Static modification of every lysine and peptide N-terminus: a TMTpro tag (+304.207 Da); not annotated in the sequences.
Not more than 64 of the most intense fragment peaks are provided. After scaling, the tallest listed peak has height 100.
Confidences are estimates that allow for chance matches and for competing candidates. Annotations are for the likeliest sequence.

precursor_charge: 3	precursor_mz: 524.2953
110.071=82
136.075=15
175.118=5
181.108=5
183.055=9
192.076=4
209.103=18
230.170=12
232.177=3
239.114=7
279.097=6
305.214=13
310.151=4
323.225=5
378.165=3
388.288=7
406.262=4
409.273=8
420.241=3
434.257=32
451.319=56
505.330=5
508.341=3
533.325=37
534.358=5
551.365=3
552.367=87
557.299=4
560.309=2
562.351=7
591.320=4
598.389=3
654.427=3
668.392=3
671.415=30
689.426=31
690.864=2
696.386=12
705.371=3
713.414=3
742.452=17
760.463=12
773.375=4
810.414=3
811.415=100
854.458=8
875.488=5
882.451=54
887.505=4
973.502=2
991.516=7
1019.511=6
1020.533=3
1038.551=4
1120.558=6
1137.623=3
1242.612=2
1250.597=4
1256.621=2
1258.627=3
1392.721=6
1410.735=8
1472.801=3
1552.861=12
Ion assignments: 451.32 y(1)+, 552.37 y(2)+, 689.43 y(3)+, 760.46 y(4)+, 875.49 y(5)+, 1038.55 y(6)+, 1137.62 y(7)+, 434.26 b(1)+, 533.33 b(2)+, 696.39 b(3)+, 811.42 b(4)+, 882.45 b(5)+, 1019.51 b(6)+, 1120.56 b(7)+, 534.36 y(2)-H2O+, 671.42 y(3)-H2O+, 742.45 y(4)-H2O+, 1020.53 y(6)-H2O+, 560.31 y(7)-H2O++, 406.26 a(1)+, 505.33 a(2)+, 668.39 a(3)+, 854.46 a(5)+, 991.52 a(6)+, 181.11 internal-AH-CO, 209.10 internal-AH, 239.11 internal-HT, 279.10 internal-YD, 310.15 internal-AHT, 378.17 internal-VYD, 110.07 imm H, 136.08 imm Y, 305.21 tag ion
Best candidate: Q(deam)VYDAHTK [confident]
PTMs: deamidation on Q1 | Chemical formula: C58[13C]14H113N13[15N]4O21 | Monoisotopic mass: 1569.8648 Da | Precursor error: -0.5 ppm | Share of listed intensity explained: 83% | Bond coverage: 7 of 7 | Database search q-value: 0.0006 | Protein match: Caveolin-1 (Cav1, P49817) | Protein's organism: Mus musculus

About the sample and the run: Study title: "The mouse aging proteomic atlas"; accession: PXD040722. The sample under study is from Mus musculus. Proteolysis was carried out with trypsin. Run on Orbitrap Fusion Lumos.